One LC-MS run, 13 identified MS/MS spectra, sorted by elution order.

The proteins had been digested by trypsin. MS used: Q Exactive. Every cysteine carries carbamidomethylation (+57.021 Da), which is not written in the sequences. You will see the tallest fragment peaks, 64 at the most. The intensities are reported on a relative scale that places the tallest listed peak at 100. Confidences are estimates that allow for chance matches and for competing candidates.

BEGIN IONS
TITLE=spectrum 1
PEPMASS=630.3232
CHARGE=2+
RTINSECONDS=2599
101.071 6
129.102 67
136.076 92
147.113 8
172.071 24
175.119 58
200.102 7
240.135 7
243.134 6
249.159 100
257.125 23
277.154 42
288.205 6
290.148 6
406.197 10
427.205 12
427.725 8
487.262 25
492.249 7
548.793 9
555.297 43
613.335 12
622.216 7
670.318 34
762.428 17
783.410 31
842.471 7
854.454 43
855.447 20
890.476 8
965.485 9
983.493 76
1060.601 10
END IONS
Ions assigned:
ion	m/z
y1 +R	175.119
y2 +D	290.148
y3 +H	427.205
y4 +K	555.297
y5 +D	670.318
y6 +L	783.410
y7 +A	854.454
y7++	427.725
y8 +E	983.493
y8++	492.249
y9++ +L	548.793
b2 +YL	277.154
b3 +E	406.197
y8-H2O	965.485
a2	249.159
internal-LE	243.134
imm. Y	136.076
Proposed sequence: YLEALDKHDR
How sure: 0.99
Alternatives: nothing close
Theoretical neutral mass: 1258.6306 Da | Bond coverage: 9 of 9 | Stretches of unproven order: none

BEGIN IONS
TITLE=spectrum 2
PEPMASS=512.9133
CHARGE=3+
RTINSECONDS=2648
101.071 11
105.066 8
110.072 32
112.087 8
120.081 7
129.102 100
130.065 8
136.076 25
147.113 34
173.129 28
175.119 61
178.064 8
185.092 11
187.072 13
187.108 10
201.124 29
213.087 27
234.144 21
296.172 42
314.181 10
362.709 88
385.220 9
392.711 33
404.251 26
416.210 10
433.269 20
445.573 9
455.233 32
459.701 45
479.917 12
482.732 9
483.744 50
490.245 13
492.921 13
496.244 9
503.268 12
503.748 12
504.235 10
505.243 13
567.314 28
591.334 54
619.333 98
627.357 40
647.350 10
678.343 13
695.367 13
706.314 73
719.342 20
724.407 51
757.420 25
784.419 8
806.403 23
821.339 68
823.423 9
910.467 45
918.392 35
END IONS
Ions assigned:
ion	m/z
y1 +R	175.119
y3 +WE	490.245
y5 +SE	706.314
y6 +D	821.339
y7 +P	918.392
y7++	459.701
y11++	719.342
b3 +VER	385.220
b5 +PH	619.333
b7++ +PD	416.210
a2	201.124
a5	591.334
imm. H	110.072
imm. R-NH3	112.087
Proposed sequence: VERPHPDSEWER
How sure: 0.99
Alternatives: nothing close
Theoretical neutral mass: 1535.7117 Da | Bond coverage: 7 of 11 | Stretches of unproven order: E2-R3, P4-H5, S8-E9, W10-E11

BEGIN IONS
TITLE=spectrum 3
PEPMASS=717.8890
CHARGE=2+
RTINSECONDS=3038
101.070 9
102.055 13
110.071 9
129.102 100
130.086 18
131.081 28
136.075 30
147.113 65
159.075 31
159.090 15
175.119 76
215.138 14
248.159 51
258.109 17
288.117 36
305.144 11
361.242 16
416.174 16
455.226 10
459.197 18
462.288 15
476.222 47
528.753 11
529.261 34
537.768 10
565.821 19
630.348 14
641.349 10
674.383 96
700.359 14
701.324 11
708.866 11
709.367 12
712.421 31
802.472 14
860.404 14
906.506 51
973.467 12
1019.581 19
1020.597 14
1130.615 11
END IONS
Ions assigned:
ion	m/z
y1 +K	147.113
y2 +T	248.159
y3 +L	361.242
y4 +T	462.288
y6 +HL	712.421
y8 +GH	906.506
y9 +L	1019.581
y12++ +AEQ	674.383
b2 +SA	159.075
b3 +E	288.117
b4 +Q	416.174
b5 +L	529.261
b8 +GHH	860.404
b9 +L	973.467
b10++ +T	537.768
y1-H2O	129.102
y1-NH3	130.086
y10-NH3	1130.615
y10-NH3++	565.821
y11-NH3++	630.348
b10-H2O++	528.753
a2	131.081
precursor-H2O++	708.866
precursor-NH3++	709.367
internal-LT	215.138
internal-EQ	258.109
imm. Q	101.070
imm. E	102.055
imm. H	110.071
Proposed sequence: SAEQLGHHLTLTK
How sure: 0.99
Alternatives: nothing close
Theoretical neutral mass: 1433.7627 Da | Bond coverage: 11 of 12 | Stretches of unproven order: G6-H7

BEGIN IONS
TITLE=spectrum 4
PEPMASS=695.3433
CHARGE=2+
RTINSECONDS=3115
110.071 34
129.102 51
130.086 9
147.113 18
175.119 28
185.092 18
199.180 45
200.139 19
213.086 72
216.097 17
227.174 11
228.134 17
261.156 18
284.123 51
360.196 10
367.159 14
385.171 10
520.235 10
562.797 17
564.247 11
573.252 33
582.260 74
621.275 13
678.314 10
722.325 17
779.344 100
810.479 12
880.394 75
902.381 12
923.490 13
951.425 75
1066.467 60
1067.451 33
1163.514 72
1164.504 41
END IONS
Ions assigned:
ion	m/z
y1 +R	175.119
y3 +GQ	360.196
y4 +C	520.235
y5 +T	621.275
y6 +T	722.325
y7 +G	779.344
y8 +T	880.394
y9 +A	951.425
y10 +D	1066.467
y11 +P	1163.514
y11++	582.260
b2 +LL	227.174
y11-H2O++	573.252
a2	199.180
internal-PD-CO	185.092
internal-PD	213.086
internal-PDA	284.123
internal-PDAT	385.171
Proposed sequence: LLPDATGTTCGQR
How sure: 0.99
Alternatives: nothing close
Theoretical neutral mass: 1388.6718 Da | Bond coverage: 10 of 12 | Stretches of unproven order: G11-Q12

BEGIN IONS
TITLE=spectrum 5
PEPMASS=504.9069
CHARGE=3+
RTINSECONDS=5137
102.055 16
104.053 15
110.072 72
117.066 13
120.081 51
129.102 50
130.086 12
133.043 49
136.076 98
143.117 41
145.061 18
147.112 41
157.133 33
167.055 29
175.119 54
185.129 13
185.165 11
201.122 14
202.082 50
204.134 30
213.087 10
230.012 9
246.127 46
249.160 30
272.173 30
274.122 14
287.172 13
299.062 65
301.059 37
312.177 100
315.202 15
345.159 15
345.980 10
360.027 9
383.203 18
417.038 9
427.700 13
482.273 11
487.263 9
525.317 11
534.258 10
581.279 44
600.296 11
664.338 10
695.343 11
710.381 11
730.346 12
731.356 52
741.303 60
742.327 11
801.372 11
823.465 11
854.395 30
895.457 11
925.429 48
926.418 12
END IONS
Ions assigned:
ion	m/z
y1 +R	175.119
y2 +H	312.177
y5 +GPD	581.279
y6 +C	741.303
y7 +L	854.395
y7++	427.700
y8 +A	925.429
b2 +SG	145.061
b3 +G	202.082
a2	117.066
internal-CIA	345.159
imm. H	110.072
imm. C(cam)	133.043
Proposed sequence: SGGLCIALCGPDHR
How sure: 0.99
Alternatives: nothing close
Theoretical neutral mass: 1511.6973 Da | Bond coverage: 8 of 13 | Stretches of unproven order: S1-G2, L4-I6, G10-D12

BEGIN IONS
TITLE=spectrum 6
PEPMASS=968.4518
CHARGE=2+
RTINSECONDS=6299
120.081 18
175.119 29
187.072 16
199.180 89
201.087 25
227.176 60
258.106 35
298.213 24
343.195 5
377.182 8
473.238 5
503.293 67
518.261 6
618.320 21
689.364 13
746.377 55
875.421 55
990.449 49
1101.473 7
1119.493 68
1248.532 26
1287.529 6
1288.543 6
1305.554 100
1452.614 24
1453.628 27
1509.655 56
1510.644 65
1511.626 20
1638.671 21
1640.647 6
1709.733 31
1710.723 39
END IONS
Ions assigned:
ion	m/z
y1 +R	175.119
y4 +SQL	503.293
y5 +D	618.320
y6 +A	689.364
y7 +G	746.377
y8 +E	875.421
y9 +D	990.449
y10 +E	1119.493
y11 +E	1248.532
y12 +G	1305.554
y13 +F	1452.614
y14 +G	1509.655
y15 +E	1638.671
y16 +A	1709.733
b2 +LI	227.176
b3 +A	298.213
y10-H2O	1101.473
y12-H2O	1287.529
a2	199.180
internal-EG	187.072
internal-AE	201.087
internal-AEG	258.106
imm. F	120.081
y12-H2O isotope	1288.543
y13 isotope	1453.628
y16 isotope	1710.723
Proposed sequence: LIAEGFGEEDEGADSQLR
How sure: 0.99
Alternatives: nothing close
Theoretical neutral mass: 1934.8858 Da | Bond coverage: 14 of 17 | From protein: AP-4 complex subunit epsilon (SHCRBa_103_C06_R_40, A0A059Q138) | Stretches of unproven order: S15-L17

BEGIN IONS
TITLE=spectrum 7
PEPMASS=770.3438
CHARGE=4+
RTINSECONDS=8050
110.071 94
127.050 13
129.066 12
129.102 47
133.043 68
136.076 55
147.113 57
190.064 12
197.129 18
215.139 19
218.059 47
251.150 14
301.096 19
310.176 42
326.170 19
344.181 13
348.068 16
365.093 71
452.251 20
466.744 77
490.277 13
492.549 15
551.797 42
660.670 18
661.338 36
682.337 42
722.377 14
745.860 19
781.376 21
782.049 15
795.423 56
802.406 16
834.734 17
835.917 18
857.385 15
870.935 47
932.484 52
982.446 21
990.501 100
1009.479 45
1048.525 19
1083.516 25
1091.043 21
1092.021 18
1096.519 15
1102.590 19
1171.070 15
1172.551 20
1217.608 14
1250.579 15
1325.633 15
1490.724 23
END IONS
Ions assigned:
ion	m/z
y1 +K	147.113
y2 +Y	310.176
y4 +AA	452.251
y6 +TE	682.337
y7 +L	795.423
y8 +H	932.484
y8++	466.744
y10 +GI	1102.590
y10++	551.797
y11 +D	1217.608
y13 +SW	1490.724
y13++	745.860
y14++ +L	802.406
y15++ +H	870.935
b2 +CG	218.059
y1-H2O	129.102
a1	133.043
a2	190.064
internal-GA	129.066
internal-LT-H2O	197.129
internal-LT	215.139
internal-HL	251.150
internal-LTE-H2O	326.170
internal-LTE	344.181
imm. H	110.071
imm. Y	136.076
Proposed sequence: CGMSGASACSNPASHLSWDGIHLTEAAYK
How sure: 0.90
Alternatives: nothing close
Theoretical neutral mass: 3077.3430 Da | Bond coverage: 12 of 28 | Stretches of unproven order: C1-G2, M3-S14, S17-W18, G20-I21, T24-E25

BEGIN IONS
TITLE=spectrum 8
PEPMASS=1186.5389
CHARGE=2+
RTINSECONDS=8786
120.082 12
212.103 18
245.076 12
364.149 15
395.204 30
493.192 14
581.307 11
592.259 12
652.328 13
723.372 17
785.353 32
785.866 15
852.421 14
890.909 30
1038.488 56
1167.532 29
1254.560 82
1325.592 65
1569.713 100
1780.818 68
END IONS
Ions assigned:
ion	m/z
y3 +GYR	395.204
y5 +SV	581.307
y7 +AA	723.372
y8 +E	852.421
y10 +GE	1038.488
y11 +E	1167.532
y12 +S	1254.560
y13 +A	1325.592
y15 +PF	1569.713
y15++	785.353
y17 +PN	1780.818
y17++	890.909
b5	592.259
internal-PN	212.103
internal-DE	245.076
internal-TFD	364.149
internal-TFDE	493.192
imm. F	120.082
Proposed sequence: VTFDEPNPFASEGEEAASVGYR
How sure: 0.90
Alternatives: nothing close
Theoretical neutral mass: 2371.0604 Da | Bond coverage: 10 of 21 | Stretches of unproven order: V1-E5, P6-N7, P8-F9, G13-E14, S18-V19, G20-R22

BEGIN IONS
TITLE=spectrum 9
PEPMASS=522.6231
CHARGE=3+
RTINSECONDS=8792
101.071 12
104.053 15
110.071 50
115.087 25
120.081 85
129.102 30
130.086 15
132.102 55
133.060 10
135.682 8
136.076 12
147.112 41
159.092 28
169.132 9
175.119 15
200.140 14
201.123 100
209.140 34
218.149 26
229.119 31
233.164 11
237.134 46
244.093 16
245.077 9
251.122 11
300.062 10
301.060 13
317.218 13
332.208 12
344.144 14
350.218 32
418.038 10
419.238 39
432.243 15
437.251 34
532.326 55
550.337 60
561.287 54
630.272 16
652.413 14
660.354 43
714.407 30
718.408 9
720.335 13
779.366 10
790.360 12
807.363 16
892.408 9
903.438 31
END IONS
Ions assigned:
ion	m/z
y1 +K	147.112
y2 +A	218.149
y3 +V	317.218
y4 +D	432.243
y5 +E	561.287
y6 +V	660.354
y8 +DQ	903.438
b2 +HV	237.134
b3 +L	350.218
b4 +S	437.251
b5 +L	550.337
y1-H2O	129.102
y1-NH3	130.086
y2-H2O	200.140
y2-NH3	201.123
b4-H2O	419.238
b5-H2O	532.326
a2	209.140
internal-LD	229.119
internal-DQ	244.093
internal-ED	245.077
internal-VED	344.144
imm. Q	101.071
imm. H	110.071
Proposed sequence: HVLSLLDQVEDVAK
How sure: 0.99
Alternatives: nothing close
Theoretical neutral mass: 1564.8461 Da | Bond coverage: 11 of 13 | Stretches of unproven order: H1-V2, D7-Q8

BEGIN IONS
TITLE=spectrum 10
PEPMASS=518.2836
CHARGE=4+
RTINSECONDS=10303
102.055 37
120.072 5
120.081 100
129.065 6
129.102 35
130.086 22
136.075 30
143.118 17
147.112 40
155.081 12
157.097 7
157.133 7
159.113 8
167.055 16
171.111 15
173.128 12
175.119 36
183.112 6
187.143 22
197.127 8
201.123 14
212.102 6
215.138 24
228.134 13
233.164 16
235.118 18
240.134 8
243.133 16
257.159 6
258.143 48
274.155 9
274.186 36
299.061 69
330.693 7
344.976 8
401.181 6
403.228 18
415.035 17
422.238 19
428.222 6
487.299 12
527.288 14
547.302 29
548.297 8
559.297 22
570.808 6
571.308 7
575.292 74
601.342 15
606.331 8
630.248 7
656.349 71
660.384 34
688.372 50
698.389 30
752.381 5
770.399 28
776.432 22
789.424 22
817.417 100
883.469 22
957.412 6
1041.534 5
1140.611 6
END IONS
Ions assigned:
ion	m/z
y1 +K	147.112
y3 +FQ	422.238
y4 +H	559.297
y5 +P	656.349
y6 +N	770.399
y7 +L	883.469
y9++ +GL	527.288
y10 +S	1140.611
y10++	570.808
y14+++	548.297
b4	428.222
b5 +F	575.292
b6 +L	688.372
b7 +E	817.417
y1-H2O	129.102
y1-NH3	130.086
y2-H2O	257.159
y2-NH3	258.143
a6	660.384
a7	789.424
internal-GL-CO	143.118
internal-VG	157.097
internal-GL	171.111
internal-IS-CO	173.128
internal-IS-H2O	183.112
internal-IS	201.123
internal-NP	212.102
internal-LE-CO	215.138
internal-LN	228.134
internal-PH	235.118
internal-LE	243.133
imm. E	102.055
imm. F	120.081
y10++ isotope	571.308
Proposed sequence: DRVGFLEISGLLNPHFQK
How sure: 0.99
Alternatives: nothing close
Theoretical neutral mass: 2069.1058 Da | Bond coverage: 12 of 17 | Stretches of unproven order: D1-G4, G10-L11, F16-Q17

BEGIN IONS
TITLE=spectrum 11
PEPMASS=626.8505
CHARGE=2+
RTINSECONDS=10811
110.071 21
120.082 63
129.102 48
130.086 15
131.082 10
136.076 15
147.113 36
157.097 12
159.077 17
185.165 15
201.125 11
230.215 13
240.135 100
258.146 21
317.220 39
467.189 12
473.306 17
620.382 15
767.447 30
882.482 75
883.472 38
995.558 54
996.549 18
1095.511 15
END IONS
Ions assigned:
ion	m/z
y1 +K	147.113
y3 +AV	317.220
y5 +GV	473.306
y6 +F	620.382
y7 +F	767.447
y8 +D	882.482
y9 +L	995.558
b2 +GT	159.077
b3 +V	258.146
y1-H2O	129.102
y1-NH3	130.086
b3-H2O	240.135
a2	131.082
internal-GV	157.097
internal-TV	201.125
imm. F	120.082
Proposed sequence: GTVLDFFGVAVK
How sure: 0.99
Alternatives: nothing close
Theoretical neutral mass: 1251.6863 Da | Bond coverage: 8 of 11 | Stretches of unproven order: G1-T2, G8-V9, A10-V11

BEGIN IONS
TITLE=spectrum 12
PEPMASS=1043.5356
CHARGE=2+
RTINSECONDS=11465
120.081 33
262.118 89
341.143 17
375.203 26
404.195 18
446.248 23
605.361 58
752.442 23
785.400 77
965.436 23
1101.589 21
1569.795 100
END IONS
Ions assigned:
ion	m/z
y5	605.361
y6 +F	752.442
y9 +SVY	1101.589
y14	1569.795
y14++	785.400
b2 +FN	262.118
b3 +I	375.203
b4 +A	446.248
internal-PGAD	341.143
imm. F	120.081
Proposed sequence: FNIAAPGADQSVYFPFTLK
How sure: 0.90
Alternatives: nothing close
Theoretical neutral mass: 2085.0571 Da | Bond coverage: 7 of 18 | From protein: Sucrose synthase (SHCRBa_008_B11_R_90, A0A059Q0B0) | Stretches of unproven order: F1-N2, P6-Q10, S11-Y13, P15-K19

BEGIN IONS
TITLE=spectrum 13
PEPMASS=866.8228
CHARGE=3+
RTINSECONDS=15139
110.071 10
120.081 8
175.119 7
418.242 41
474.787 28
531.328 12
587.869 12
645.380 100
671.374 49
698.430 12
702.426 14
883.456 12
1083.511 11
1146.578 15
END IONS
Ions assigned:
ion	m/z
y6	671.374
y8 +PD	883.456
b6	698.430
b7++ +H	418.242
b8++ +L	474.787
b9++ +L	531.328
b10++ +L	587.869
b11++ +D	645.380
imm. H	110.071
Proposed sequence: RVLDTIHLLLDLLEAPDPANLEK
How sure: 0.90
Alternatives: nothing close
Theoretical neutral mass: 2597.4429 Da | Bond coverage: 8 of 22 | Stretches of unproven order: R1-I6, L12-A15, P16-D17, P18-K23